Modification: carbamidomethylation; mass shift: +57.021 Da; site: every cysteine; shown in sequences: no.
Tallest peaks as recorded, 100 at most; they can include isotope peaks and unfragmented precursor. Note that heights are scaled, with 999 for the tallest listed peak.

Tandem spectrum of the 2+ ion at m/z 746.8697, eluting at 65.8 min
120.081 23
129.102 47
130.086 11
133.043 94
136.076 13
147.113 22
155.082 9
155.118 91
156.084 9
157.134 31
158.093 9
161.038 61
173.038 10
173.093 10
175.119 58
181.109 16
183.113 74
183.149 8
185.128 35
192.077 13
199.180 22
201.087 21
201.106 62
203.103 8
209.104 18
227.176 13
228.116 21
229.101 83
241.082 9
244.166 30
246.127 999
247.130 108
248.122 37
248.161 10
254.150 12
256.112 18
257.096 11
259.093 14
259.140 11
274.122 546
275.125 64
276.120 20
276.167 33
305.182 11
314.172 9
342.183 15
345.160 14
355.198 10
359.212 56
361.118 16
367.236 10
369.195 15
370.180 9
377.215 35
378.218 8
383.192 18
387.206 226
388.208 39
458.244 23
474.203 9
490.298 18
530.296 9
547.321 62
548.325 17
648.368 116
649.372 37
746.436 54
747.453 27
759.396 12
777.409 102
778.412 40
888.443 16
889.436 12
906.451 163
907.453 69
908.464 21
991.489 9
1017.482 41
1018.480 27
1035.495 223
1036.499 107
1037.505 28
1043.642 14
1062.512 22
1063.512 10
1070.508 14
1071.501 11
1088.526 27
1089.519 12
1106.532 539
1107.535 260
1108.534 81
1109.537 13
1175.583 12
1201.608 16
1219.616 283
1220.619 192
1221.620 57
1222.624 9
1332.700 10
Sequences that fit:
- CLIAEEETGLTTR [99%]
Modified residues: only the fixed ones | Calculated mass: 1491.7239 Da | Share of listed intensity explained: 83% | Bonds covered: 12 of 12 | Observed mass: 1491.725 Da | Residues the ladder does not order: none
Fragment ions: 133.04 a1, 157.13 int IA-CO, 158.09 y1-NH3, 173.09 int AE-CO, 175.12 y1, 185.13 int IA, 199.18 int LI-CO, 201.09 int AE, 203.10 int TT, 227.18 int LI, 241.08 int EE-H2O, 246.13 a2, 247.13 a2 M+1, 256.11 b2-H2O, 259.09 int EE, 259.14 y2-NH3, 274.12 b2, 275.13 b2 M+1, 276.17 y2, 314.17 int IAE, 359.21 a3, 369.20 b3-H2O, 377.22 y3, 378.22 y3 M+1, 387.21 b3, 388.21 b3 M+1, 458.24 b4, 490.30 y4, 530.30 y5-NH3, 547.32 y5, 548.33 y5 M+1, 648.37 y6, 649.37 y6 M+1, 759.40 y7-H2O, 777.41 y7, 778.41 y7 M+1, 888.44 y8-H2O, 906.45 y8, 907.45 y8 M+1, 908.46 y8 M+2, 1017.48 y9-H2O, 1018.48 y9-H2O M+1, 1035.50 y9, 1036.50 y9 M+1, 1037.51 y9 M+2, 1088.53 y10-H2O, 1106.53 y10, 1107.54 y10 M+1, 1108.53 y10 M+2, 1109.54 y10 M+3, 1201.61 y11-H2O, 1219.62 y11, 1220.62 y11 M+1, 1221.62 y11 M+2, 1222.62 y11 M+3, 1332.70 y12

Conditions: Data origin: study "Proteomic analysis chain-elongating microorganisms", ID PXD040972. Recorded for this sample: organism: Clostridium kluyveri-dominated enrichment culture; material: cell pellet; medium: mineral medium. Digestion of the proteins employed trypsin. Fragment spectra were generated by HCD and measured on Q Exactive.